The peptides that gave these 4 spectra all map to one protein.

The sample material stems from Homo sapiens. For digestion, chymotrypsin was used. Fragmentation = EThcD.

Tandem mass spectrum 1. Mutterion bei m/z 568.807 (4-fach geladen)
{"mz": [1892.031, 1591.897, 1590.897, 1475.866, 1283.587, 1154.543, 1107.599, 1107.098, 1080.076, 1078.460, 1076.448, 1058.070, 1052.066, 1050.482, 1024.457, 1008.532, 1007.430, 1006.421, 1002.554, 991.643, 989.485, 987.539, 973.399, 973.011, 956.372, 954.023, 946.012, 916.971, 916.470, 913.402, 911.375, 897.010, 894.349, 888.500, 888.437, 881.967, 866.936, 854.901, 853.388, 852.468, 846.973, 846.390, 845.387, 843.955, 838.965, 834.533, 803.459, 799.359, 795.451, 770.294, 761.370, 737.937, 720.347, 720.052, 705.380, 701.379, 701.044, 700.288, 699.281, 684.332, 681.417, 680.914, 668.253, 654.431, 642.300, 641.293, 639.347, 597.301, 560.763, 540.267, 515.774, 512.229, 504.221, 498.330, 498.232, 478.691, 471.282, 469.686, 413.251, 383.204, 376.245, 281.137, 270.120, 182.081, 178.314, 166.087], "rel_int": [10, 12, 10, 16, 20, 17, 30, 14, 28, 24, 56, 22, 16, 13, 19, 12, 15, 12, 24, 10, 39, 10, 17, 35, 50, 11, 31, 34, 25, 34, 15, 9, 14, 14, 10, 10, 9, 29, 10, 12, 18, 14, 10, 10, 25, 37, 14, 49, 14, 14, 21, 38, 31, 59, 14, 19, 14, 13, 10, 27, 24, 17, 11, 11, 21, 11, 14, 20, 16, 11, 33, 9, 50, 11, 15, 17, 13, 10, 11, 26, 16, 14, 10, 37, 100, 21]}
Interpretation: HDLDVSDNQLERVPPVIRGL
Estimated confidence: very strong, 99%
Other possibilities: none
Peak assignments: 654.431 -> y6, 376.245 -> y7 2+, 803.459 -> y14 2+, 846.973 -> y15 2+, 954.023 -> y17 2+, 834.533 -> z8, 680.914 -> z12 2+, 737.937 -> z13 2+, 795.451 -> z14 2+, 838.965 -> z15 2+, 888.500 -> z16 2+, 946.012 -> z17 2+, 1002.554 -> z18 2+, 761.370 -> b13 2+, 540.267 -> b14 3+, 270.120 -> c2, 383.204 -> c3, 498.232 -> c4, 597.301 -> c5, 684.332 -> c6, 799.359 -> c7, 913.402 -> c8, 1154.543 -> c10, 1283.587 -> c11, 642.300 -> c11 2+, 720.347 -> c12 2+, 866.936 -> c15 2+, 916.470 -> c16 2+, 973.011 -> c17 2+, 701.044 -> c18 3+, 720.052 -> c19 3+, 991.643 -> z9+H, 1475.866 -> z13+H, 1590.897 -> z14+H, 1892.031 -> z17+H, 1006.421 -> b9-H2O, 681.417 -> z12 2+ iso1, 701.379 -> c18 3+ iso1, 916.971 -> c16 2+ iso1, 1591.897 -> z14+H iso1

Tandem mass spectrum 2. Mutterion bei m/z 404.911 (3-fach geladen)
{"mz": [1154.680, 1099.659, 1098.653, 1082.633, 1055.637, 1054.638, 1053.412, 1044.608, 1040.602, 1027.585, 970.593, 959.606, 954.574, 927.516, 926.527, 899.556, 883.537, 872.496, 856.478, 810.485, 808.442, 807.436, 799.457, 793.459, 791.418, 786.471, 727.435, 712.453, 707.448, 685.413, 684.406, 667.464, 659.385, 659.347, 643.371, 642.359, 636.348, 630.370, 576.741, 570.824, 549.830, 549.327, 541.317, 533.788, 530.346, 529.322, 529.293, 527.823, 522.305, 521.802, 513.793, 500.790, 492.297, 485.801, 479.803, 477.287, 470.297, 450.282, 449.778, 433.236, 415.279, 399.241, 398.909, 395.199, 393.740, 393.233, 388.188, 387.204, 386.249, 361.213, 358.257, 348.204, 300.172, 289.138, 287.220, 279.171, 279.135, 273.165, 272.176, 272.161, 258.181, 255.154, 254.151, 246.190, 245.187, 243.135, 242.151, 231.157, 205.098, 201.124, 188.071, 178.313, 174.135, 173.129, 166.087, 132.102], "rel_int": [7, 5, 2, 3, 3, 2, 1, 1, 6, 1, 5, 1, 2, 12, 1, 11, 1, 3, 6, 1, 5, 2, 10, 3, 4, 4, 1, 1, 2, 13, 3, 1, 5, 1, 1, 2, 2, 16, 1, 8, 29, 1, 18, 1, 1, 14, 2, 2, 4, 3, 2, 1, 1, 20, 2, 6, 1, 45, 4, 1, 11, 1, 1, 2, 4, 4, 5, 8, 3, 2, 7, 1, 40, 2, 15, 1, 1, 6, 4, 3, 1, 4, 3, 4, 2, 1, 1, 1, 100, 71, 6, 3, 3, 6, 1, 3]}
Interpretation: RLAGNTRIAQL
Estimated confidence: very strong, 99%
Other possibilities: none
Peak assignments: 132.102 -> y1, 872.496 -> y8, 685.413 -> z6, 799.457 -> z7, 856.478 -> z8, 927.516 -> z9, 1040.602 -> z10, 477.287 -> b9 2+, 541.317 -> b10 2+, 174.135 -> c1, 287.220 -> c2, 358.257 -> c3, 415.279 -> c4, 529.322 -> c5, 630.370 -> c6, 786.471 -> c7, 393.740 -> c7 2+, 899.556 -> c8, 450.282 -> c8 2+, 970.593 -> c9, 485.801 -> c9 2+, 1098.653 -> c10, 549.830 -> c10 2+, 242.151 -> y2-H2O, 243.135 -> y2-NH3, 684.406 -> y6-NH3, 398.909 -> p-H2O 3+, 399.241 -> p-NH3 3+

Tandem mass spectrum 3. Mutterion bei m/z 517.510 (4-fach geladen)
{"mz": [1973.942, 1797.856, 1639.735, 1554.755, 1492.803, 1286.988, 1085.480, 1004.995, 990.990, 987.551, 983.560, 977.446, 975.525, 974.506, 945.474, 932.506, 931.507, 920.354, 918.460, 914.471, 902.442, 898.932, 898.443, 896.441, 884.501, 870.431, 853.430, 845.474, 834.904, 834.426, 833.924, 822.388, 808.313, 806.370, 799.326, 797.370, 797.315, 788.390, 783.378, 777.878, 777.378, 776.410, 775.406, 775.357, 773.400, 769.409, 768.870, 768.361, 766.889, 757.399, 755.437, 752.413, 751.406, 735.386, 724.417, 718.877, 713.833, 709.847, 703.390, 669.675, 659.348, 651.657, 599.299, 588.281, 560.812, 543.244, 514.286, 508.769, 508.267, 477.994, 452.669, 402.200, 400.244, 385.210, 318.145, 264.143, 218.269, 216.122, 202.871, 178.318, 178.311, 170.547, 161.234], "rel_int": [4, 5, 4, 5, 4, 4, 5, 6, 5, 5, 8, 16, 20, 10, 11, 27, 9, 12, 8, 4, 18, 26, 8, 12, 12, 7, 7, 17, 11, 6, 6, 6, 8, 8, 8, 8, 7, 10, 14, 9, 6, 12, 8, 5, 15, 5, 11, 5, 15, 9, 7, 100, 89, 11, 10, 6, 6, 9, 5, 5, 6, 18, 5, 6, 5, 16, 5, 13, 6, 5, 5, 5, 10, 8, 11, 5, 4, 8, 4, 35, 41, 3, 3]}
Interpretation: ASPEETRC(+57.02)HFPPKNAGRL
Estimated confidence: very strong, 99%
Other possibilities: none
Peak assignments: 477.994 -> y16 4+, 400.244 -> z4, 514.286 -> z5, 983.560 -> z9, 560.812 -> z10 2+, 718.877 -> z12 2+, 769.409 -> z13 2+, 833.924 -> z14 2+, 898.443 -> z15 2+, 599.299 -> z15 3+, 402.200 -> c4, 788.390 -> c7, 1085.480 -> c9, 543.244 -> c9 2+, 713.833 -> c12 2+, 1554.755 -> c13, 777.878 -> c13 2+, 834.904 -> c14 2+, 898.932 -> c16 2+, 651.657 -> c17 3+, 834.426 -> z14 2+ iso1

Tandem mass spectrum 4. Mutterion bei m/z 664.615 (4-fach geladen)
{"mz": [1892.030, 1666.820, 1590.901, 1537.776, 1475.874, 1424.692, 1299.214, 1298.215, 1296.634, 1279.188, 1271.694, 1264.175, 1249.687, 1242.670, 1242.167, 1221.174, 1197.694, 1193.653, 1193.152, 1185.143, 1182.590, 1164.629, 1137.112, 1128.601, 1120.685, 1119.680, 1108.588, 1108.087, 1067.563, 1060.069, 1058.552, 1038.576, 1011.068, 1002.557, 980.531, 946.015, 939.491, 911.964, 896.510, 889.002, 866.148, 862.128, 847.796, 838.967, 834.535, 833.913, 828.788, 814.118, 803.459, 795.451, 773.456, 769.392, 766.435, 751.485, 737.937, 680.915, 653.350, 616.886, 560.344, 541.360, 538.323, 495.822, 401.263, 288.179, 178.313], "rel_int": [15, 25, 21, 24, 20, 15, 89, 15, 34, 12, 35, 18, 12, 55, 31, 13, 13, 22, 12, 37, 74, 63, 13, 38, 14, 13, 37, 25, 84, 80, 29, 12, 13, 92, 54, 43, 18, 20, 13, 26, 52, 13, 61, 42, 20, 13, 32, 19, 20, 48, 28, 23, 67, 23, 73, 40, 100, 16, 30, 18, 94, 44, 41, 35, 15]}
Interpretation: RNLHDLDVSDNQLERVPPVIRGL
Estimated confidence: very strong, 99%
Other possibilities: none
Peak assignments: 751.485 -> y7, 803.459 -> y14 2+, 896.510 -> y16 2+, 1193.152 -> y21 2+, 541.360 -> z5, 834.535 -> z8, 495.822 -> z9 2+, 1119.680 -> z10, 560.344 -> z10 2+, 616.886 -> z11 2+, 680.915 -> z12 2+, 737.937 -> z13 2+, 795.451 -> z14 2+, 838.967 -> z15 2+, 946.015 -> z17 2+, 1002.557 -> z18 2+, 1060.069 -> z19 2+, 1128.601 -> z20 2+, 1185.143 -> z21 2+, 1242.167 -> z22 2+, 288.179 -> c2, 401.263 -> c3, 538.323 -> c4, 653.350 -> c5, 766.435 -> c6, 980.531 -> c8, 1067.563 -> c9, 1182.590 -> c10, 1296.634 -> c11, 1424.692 -> c12, 1537.776 -> c13, 769.392 -> c13 2+, 1666.820 -> c14, 833.913 -> c14 2+, 911.964 -> c15 2+, 1058.552 -> c18 2+, 1108.087 -> c19 2+, 1164.629 -> c20 2+, 1242.670 -> c21 2+, 828.788 -> c21 3+, 847.796 -> c22 3+, 1120.685 -> z10+H, 1475.874 -> z13+H, 1590.901 -> z14+H, 1892.030 -> z17+H, 1108.588 -> c19 2+ iso1, 1193.653 -> y21 2+ iso1

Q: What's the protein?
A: Vasorin (VASN, Q6EMK4).

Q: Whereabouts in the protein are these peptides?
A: RNLHDLDVSDNQLERVPPVIRGL (216-238), HDLDVSDNQLERVPPVIRGL (219-238), RLAGNTRIAQL (245-255), ASPEETRCHFPPKNAGRL (321-338).

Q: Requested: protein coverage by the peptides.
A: 52 of 673 residues, which is 8%.